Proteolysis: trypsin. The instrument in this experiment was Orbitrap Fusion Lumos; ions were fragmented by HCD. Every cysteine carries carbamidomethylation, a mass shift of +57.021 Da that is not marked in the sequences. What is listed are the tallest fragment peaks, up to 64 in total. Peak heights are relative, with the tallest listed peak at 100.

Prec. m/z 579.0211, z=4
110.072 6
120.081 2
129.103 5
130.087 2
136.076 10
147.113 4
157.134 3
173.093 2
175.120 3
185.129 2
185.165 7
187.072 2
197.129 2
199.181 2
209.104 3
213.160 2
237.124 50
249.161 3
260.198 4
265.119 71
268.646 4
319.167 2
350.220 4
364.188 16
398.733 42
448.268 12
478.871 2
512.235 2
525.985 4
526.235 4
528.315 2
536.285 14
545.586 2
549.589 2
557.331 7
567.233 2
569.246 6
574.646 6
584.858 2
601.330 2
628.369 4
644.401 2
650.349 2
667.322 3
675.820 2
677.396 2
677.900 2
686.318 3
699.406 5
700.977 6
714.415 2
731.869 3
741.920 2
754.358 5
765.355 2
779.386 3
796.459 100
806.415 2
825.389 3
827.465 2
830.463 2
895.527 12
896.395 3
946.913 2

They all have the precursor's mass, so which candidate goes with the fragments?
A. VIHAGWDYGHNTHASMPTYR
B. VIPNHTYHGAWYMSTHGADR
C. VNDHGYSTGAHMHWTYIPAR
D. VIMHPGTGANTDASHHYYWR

A, that is, VIHAGWDYGHNTHASMPTYR. Matched b and y ions: 14 for A, 4 for B, 1 for C and 3 for D.

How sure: confident
Peak annotations: 110.072 -> H immonium; 136.076 -> Y immonium; 175.120 -> y1; 185.165 -> a2; 213.160 -> b2; 268.646 -> y4(2+); 350.220 -> b3; 512.235 -> y13(3+); 525.985 -> y18(4+); 526.235 -> y18(4+) 13C; 536.285 -> y4; 549.589 -> b15(3+); 667.322 -> y5; 686.318 -> y12(2+); 700.977 -> y18(3+); 754.358 -> y6; 779.386 -> b7; 825.389 -> y7; 946.913 -> y16(2+)